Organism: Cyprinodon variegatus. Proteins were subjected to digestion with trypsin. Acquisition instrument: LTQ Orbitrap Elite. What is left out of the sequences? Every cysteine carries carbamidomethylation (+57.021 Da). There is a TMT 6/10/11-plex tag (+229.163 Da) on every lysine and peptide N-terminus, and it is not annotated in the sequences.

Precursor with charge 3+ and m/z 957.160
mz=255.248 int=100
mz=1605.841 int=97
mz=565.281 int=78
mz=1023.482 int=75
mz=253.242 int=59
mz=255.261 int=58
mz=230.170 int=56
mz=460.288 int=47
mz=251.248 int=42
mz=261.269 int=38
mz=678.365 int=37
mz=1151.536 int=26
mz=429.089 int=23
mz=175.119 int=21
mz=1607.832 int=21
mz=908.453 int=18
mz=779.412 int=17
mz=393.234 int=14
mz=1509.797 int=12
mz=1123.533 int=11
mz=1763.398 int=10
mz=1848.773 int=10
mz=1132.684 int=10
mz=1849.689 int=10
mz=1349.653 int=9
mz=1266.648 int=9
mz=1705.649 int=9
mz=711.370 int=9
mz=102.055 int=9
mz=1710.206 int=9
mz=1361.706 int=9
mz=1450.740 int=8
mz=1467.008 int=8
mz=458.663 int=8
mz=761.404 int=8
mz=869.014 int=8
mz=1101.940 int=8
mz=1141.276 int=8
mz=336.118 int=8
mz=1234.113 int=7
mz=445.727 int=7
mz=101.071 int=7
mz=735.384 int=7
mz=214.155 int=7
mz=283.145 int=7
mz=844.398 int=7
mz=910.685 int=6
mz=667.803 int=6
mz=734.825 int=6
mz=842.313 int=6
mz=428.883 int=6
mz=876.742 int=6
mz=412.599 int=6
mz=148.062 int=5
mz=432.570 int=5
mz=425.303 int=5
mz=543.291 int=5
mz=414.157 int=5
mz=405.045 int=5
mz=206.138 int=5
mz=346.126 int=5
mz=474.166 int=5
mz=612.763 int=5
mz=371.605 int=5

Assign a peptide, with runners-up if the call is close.
YGDLTEDQLPSCESLKDTIAR [99%]

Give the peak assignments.
Imm-Q 101.071
Imm-E 102.055
y1 175.119
intact tag 230.170
int TED 346.126
b1 393.234
y4 460.288
int PSCE 474.166
b3 565.281
b4 678.365
b5-18 761.404
b5 779.412
b6 908.453
b7 1023.482
y8 1132.684
b8 1151.536
y12 1605.841

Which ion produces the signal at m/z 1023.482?
At m/z 1023.482: b7, corresponding to the first 7 residues (YGDLTED), charge 1+.

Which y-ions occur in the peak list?
y1, y4, y8 and y12.